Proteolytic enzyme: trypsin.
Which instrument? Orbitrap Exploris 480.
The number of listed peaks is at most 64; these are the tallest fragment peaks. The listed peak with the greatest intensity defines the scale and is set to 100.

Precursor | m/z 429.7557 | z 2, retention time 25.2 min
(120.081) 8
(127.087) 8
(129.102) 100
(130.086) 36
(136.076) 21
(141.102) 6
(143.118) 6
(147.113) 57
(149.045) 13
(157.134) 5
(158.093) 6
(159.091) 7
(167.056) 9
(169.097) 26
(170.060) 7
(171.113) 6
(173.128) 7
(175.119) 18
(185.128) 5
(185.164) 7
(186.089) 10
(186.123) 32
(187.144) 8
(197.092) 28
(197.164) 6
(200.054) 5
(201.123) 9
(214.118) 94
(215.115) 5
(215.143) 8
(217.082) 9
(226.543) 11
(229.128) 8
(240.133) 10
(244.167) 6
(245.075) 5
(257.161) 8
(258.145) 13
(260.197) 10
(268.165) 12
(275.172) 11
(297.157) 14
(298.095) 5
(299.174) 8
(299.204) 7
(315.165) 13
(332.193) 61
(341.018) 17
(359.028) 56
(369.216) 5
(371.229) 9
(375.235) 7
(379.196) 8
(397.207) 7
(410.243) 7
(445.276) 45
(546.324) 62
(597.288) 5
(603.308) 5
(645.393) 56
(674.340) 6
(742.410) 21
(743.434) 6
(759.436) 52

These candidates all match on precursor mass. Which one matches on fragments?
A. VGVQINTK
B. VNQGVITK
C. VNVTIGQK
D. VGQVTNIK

C. b and y ions with a match: 2 for A, 4 for B, 8 for C and 3 for D.

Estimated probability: 99%
Fragment annotation:
y(1)-H2O	129.102
y(1)-NH3	130.086
int(IG-CO)	143.118
y(1)	147.113
int(GQ-CO)	158.093
int(IG)	171.113
int(VT-CO)	173.128
int(GQ)	186.089
a(2)	186.123
b(2)-NH3	197.092
int(VT)	201.123
b(2)	214.118
y(2)-H2O	257.161
y(2)-NH3	258.145
y(2)	275.172
int(IGQ)	299.174
y(3)-NH3	315.165
y(3)	332.193
int(VTIG)	371.229
b(4)-NH3	397.207
y(4)	445.276
y(5)	546.324
y(6)	645.393
y(7)-NH3	742.410
y(7)	759.436